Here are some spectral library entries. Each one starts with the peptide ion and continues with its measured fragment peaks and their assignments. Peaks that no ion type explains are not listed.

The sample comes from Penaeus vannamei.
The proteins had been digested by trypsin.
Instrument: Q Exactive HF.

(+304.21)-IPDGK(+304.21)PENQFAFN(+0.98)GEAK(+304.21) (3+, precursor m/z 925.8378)
(390.300 15.1) <a1>
(418.294 100.0) <b1>
(451.315 24.4) <y1>
(522.353 9.8) <y2>
(560.351 4.9) <b5 2+>
(630.377 7.8) <b3>
(702.408 11.2) <internal PDGK(+304.21)>
(708.422 20.5) <y4>
(823.451 11.4) <y5>
(903.507 4.5) <b11 2+>
(970.514 7.5) <y6>
(1034.539 3.8) <b13 2+>
(1041.554 7.3) <y7>
(1073.573 7.1) <y14 2+>
(1170.616 6.6) <y8-H2O>
(1179.622 16.6) <y16 2+>
(1188.619 4.0) <y8>
(1656.827 5.6) <y12>
Estimated confidence: 99%

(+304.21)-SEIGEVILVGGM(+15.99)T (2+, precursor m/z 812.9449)
(102.055 13.7) <y1-H2O>
(214.119 12.7) <internal VGG>
(249.091 31.1) <y2-H2O>
(262.086 34.5) <internal GGM(+15.99)>
(267.101 30.6) <y2>
(305.209 46.0) <cleaved tag>
(306.112 20.2) <y3-H2O>
(361.152 10.5) <internal VGGM(+15.99)>
(363.133 43.8) <y4-H2O>
(381.142 13.4) <y4>
(392.242 13.1) <b1>
(480.215 13.4) <y5>
(521.284 29.2) <b2>
(634.372 28.2) <b3>
(691.391 11.2) <b4>
(820.434 75.7) <b5>
(919.502 100.0) <b6>
(1032.588 77.7) <b7>
(1145.671 38.1) <b8>
Estimated confidence: 99%

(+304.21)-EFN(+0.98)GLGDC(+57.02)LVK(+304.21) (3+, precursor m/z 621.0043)
(102.055 3.2) <imm E>
(133.043 19.7) <imm C(cam)>
(171.113 2.9) <internal GL>
(173.056 4.7) <internal N(+0.98)G>
(246.127 8.4) <internal C(+57.02)L-CO>
(274.120 2.9) <internal C(+57.02)L>
(275.694 3.2) <y2 2+>
(276.065 5.5) <internal DC(+57.02)>
(305.209 12.3) <cleaved tag>
(333.086 7.6) <internal GDC(+57.02)>
(343.159 2.5) <internal N(+0.98)GLG>
(434.252 25.7) <b1>
(451.315 100.0) <y1>
(550.384 63.6) <y2>
(581.321 8.6) <b2>
(663.469 12.4) <y3>
(696.348 21.3) <b3>
(753.368 45.4) <b4>
(823.501 2.9) <y4>
(838.457 8.0) <a5>
(866.453 22.3) <b5>
(923.479 7.3) <b6>
(995.545 3.5) <y6>
(1038.500 18.7) <b7>
(1170.534 3.4) <a8>
(1198.526 14.2) <b8>
(1311.613 3.1) <b9>
Estimated confidence: 99%